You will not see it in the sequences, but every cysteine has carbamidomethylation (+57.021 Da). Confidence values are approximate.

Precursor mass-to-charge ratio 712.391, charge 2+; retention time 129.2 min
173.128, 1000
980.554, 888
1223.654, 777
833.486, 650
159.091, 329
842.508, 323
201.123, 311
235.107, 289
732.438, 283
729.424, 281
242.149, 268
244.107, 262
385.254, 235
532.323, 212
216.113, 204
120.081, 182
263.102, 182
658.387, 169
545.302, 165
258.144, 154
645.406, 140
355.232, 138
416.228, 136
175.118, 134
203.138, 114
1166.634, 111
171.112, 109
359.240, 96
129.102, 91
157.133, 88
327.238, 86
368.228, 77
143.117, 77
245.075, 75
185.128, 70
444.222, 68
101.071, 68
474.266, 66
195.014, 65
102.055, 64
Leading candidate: TVGWFTSLFPLR [99%]
Molecular formula: C70H102N16O16 | Calculated monoisotopic mass: 1422.7660 Da | Explained intensity: 68% | From protein: Probable non-ribosomal peptide synthetase (PA2402, Q9I179) | Neutral mass: 1422.767 Da
Ion assignments:
120.08  immonium F
159.09  immonium W
173.13  a2
175.12  y1
201.12  b2
216.11  int(GW-CO)
244.11  int(GW)
258.14  b3
368.23  y3-NH3
385.25  y3
416.23  a4
444.22  b4
532.32  y4
645.41  y5
732.44  y6
833.49  y7
980.55  y8
1166.63  y9
1223.65  y10
Probably mixed in: DFSPDEFKNNVLALADIAR, 3+, precursor 712.36. Ions: b2 263.10, y3 359.24, y4 474.27, y5 545.30, y6 658.39, y7 729.42, y8 842.51

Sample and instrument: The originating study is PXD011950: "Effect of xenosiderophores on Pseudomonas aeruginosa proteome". organism=Pseudomonas aeruginosa PAO1. Experimental condition: strain: PAO1; material: cell lysate; medium: iron-starvation medium. Proteins were cut into peptides with trypsin. The mass spectrometer used for acquisition was Q Exactive.